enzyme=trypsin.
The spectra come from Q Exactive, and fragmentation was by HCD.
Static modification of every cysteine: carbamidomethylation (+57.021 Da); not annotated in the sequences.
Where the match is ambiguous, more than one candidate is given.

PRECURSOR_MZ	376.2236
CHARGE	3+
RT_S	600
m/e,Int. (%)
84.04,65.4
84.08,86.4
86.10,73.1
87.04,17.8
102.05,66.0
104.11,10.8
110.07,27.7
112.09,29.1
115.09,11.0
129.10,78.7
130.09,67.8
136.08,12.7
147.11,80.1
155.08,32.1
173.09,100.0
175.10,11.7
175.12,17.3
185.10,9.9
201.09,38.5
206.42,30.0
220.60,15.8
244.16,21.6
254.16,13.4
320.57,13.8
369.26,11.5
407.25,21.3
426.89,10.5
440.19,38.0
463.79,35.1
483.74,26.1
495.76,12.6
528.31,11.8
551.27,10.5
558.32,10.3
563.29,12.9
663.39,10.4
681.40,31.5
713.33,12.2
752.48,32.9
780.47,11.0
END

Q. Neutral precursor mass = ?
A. 1125.649 Da = 3 × (m/z − 1.00728).

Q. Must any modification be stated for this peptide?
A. No modification to report.

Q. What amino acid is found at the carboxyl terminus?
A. Lysine, K.

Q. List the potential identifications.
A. AELVRPGASVK (very high, 99%)

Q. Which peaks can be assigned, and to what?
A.
| m/z | ion |
|---|---|
| 173.09 | a2 |
| 84.08 | imm(K-NH3) |
| 147.11 | y1 |
| 129.10 | y1-H2O |
| 86.10 | imm(L/I) |
| 130.09 | y1-NH3 |
| 102.05 | imm(E) |
| 84.04 | imm(E-H2O) |
| 201.09 | b2 |
| 463.79 | y9^2 |
| 112.09 | imm(R-NH3) |
| 407.25 | y8^2 |
| 528.31 | y10^2 |
| 369.26 | LVR internal |
| 558.32 | y6 |

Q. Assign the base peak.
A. m/z 173.09 is identified as a2, representing the first 2 residues (AE), charge 1+, minus CO.

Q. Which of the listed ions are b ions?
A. b2.